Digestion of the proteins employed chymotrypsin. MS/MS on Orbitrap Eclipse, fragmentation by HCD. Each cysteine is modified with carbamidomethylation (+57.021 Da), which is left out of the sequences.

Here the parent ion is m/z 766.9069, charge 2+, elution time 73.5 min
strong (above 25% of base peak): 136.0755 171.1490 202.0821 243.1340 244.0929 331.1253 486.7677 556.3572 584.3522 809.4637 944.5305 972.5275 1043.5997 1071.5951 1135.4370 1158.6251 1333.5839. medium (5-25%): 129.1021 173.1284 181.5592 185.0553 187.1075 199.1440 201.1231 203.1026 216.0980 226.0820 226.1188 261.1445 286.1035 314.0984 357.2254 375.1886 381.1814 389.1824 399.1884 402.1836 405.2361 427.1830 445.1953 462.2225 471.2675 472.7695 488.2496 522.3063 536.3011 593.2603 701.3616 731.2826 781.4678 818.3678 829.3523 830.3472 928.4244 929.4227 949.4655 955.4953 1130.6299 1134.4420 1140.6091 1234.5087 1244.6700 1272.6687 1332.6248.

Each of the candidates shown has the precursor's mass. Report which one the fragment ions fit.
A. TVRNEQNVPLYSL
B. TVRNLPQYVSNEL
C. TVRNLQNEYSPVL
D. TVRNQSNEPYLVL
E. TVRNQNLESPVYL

Option B.

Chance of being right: 99%
Interpreted peaks: y2 = 261.14, y3 = 375.19, y4 = 462.22, y8 = 949.47, b2 = 201.12, b3 = 357.23, b4 = 471.27, b5 = 584.35, b7 = 809.46, b7++ = 405.24, b8 = 972.53, b8++ = 486.77, b9 = 1071.60, b9++ = 536.30, b10 = 1158.63, b11 = 1272.67, b12++ = 701.36, y2-H2O = 243.13, y4-NH3 = 445.20, b8-NH3 = 955.50, b10-H2O = 1140.61, a2 = 173.13, a5 = 556.36, a7 = 781.47, a8 = 944.53, a9 = 1043.60, a10 = 1130.63, a11 = 1244.67, internal-VS = 187.11, internal-SN = 202.08, internal-NE-CO = 216.10, internal-NE-H2O = 226.08, internal-PQ = 226.12, internal-NE = 244.09, internal-SNE = 331.13, internal-PQY = 389.18, internal-PQYV = 488.25, Imm-Y = 136.08